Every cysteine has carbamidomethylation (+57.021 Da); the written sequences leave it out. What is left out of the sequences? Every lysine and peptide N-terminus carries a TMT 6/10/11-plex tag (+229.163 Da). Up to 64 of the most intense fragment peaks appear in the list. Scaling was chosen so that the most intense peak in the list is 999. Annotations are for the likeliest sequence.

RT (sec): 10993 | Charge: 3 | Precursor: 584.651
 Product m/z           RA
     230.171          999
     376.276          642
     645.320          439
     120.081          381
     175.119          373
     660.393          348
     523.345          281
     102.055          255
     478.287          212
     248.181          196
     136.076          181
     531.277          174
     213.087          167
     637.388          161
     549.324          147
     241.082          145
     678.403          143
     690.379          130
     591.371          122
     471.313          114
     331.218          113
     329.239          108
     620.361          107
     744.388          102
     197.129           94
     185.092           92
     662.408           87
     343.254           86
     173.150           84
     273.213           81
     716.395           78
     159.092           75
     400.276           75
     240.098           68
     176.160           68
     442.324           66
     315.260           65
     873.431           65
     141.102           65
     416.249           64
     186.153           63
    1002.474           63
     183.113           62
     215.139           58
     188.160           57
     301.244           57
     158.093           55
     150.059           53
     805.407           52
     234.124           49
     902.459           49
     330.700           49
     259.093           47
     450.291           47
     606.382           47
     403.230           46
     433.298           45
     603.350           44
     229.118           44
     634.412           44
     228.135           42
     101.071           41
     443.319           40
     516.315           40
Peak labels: 230.171: tag ion, 376.276: y1, 645.320: b3, 120.081: imm F, 523.345: y2, 102.055: imm E, 531.277: b2, 637.388: y3, 620.361: y3-NH3, 744.388: b4, 716.395: a4, 159.092: imm W, 873.431: b5, 416.249: b1, 1002.474: b6
Candidate: WDNVEELNFK (prob. 99%)
Calculated monoisotopic mass: 1750.9296 Da
Explained intensity: 46%
From protein: Uncharacterized protein (EMIHUDRAFT_69838, R1FMB4)
Protein positions: 185-194
Taxon: Emiliania huxleyi
Residues whose order the peaks leave open: none

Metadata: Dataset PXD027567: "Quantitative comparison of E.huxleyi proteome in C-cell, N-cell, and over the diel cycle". Source species: Emiliania huxleyi. Enzymatic digestion was performed using trypsin. Instrument: Q Exactive HF; fragmentation: HCD.